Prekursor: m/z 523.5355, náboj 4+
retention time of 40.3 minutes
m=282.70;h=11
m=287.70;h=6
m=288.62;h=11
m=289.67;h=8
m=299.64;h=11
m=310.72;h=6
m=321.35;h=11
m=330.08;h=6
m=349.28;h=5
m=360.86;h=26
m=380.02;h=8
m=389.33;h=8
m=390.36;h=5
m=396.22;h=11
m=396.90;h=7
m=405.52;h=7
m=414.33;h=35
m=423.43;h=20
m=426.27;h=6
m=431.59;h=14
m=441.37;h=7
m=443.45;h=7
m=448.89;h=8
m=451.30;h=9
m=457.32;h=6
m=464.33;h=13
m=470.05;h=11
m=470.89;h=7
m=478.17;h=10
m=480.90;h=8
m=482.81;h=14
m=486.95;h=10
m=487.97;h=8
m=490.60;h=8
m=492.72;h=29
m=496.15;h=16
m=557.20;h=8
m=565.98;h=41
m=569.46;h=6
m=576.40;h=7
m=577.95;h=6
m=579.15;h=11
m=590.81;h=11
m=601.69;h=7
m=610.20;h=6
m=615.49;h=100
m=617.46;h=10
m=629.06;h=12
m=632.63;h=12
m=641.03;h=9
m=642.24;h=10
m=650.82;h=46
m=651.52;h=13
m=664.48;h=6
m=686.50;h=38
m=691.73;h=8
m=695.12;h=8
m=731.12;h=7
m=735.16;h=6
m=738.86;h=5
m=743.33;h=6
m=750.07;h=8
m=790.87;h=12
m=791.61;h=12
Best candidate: [Carbamidomethyl]-LKEYEAAVEQLKSEQIR
Confidence: 0.60
Other candidates: LKEYE[Carbamidomethyl]AAVEQLKSEQIR - 0.10; LKE[Carbamidomethyl]YEAAVEQLKSEQIR - 0.10; LK[Carbamidomethyl]EYEAAVEQLKSEQIR - 0.05
Same sequence; the site is what is uncertain.
Ion assignments (best match):
m/z 288.62: y2
m/z 299.64: b2
m/z 565.98: y9++
m/z 610.20: b10++
m/z 615.49: y10++
m/z 632.63: y5
m/z 650.82: y11++
m/z 686.50: y12++
m/z 791.61: b6

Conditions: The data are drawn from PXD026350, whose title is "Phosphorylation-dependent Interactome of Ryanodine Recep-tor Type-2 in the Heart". Derived from Mus musculus. The sample: material: heart ventricle lysate. Enzymatic digestion was performed using trypsin. Instrument: LTQ Orbitrap Discovery, CID. The fragment scans are low resolution (about ±0.5 m/z).